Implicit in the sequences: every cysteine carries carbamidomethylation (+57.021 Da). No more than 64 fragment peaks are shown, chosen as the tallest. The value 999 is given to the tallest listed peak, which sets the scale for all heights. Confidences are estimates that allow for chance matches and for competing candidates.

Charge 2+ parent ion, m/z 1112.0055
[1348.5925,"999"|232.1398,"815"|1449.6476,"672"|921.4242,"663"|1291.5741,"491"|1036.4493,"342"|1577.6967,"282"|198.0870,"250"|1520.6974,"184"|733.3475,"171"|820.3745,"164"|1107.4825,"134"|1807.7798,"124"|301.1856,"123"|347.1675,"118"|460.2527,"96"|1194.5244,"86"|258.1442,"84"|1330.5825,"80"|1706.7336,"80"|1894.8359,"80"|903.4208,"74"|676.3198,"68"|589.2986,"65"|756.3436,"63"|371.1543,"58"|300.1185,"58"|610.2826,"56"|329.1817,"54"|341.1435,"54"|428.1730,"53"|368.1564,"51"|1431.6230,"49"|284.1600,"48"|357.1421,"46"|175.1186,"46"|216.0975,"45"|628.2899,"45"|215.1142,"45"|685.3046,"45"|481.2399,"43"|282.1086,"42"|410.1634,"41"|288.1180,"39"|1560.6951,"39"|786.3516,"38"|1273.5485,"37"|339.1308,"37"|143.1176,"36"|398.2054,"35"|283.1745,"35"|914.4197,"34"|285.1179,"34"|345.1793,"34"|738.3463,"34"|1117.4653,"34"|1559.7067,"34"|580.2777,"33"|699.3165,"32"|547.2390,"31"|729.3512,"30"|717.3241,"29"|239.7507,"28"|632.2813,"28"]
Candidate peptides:
* ASGLSTEGATGPSADTSGSELDGR, firm
Modified residues: none
Monoisotopic mass: 2221.9935 Da
Precursor error: +1.3 ppm
Bond coverage: 21 of 23
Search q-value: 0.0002
Observed mass: 2221.996 Da
Order not shown by the fragments: A1-G3
Matched peaks: 175.1186 -> y_1, 198.0870 -> b_3-18, 215.1142 -> y_2-17, 216.0975 -> b_3, 232.1398 -> y_2, 258.1442 -> int. SGL, 288.1180 -> int. TEG, 301.1856 -> a_4, 329.1817 -> b_4, 345.1793 -> int. SGLS, 347.1675 -> y_3, 371.1543 -> int. PSAD, 398.2054 -> b_5-18, 460.2527 -> y_4, 589.2986 -> y_5, 628.2899 -> b_7-18, 676.3198 -> y_6, 685.3046 -> b_8-18, 733.3475 -> y_7, 756.3436 -> b_9-18, 820.3745 -> y_8, 903.4208 -> y_9-18, 914.4197 -> b_11-18, 921.4242 -> y_9, 1036.4493 -> y_10, 1107.4825 -> y_11, 1194.5244 -> y_12, 1273.5485 -> y_13-18, 1291.5741 -> y_13, 1330.5825 -> y_14-18, 1348.5925 -> y_14, 1431.6230 -> y_15-18, 1449.6476 -> y_15, 1520.6974 -> y_16, 1559.7067 -> y_17-18, 1560.6951 -> y_17-17, 1577.6967 -> y_17, 1706.7336 -> y_18, 1807.7798 -> y_19, 1894.8359 -> y_20

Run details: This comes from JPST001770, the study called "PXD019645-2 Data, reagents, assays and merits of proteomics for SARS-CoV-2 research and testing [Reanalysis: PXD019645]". Peptides were produced with trypsin as the protease. Instrument: Orbitrap Fusion Lumos.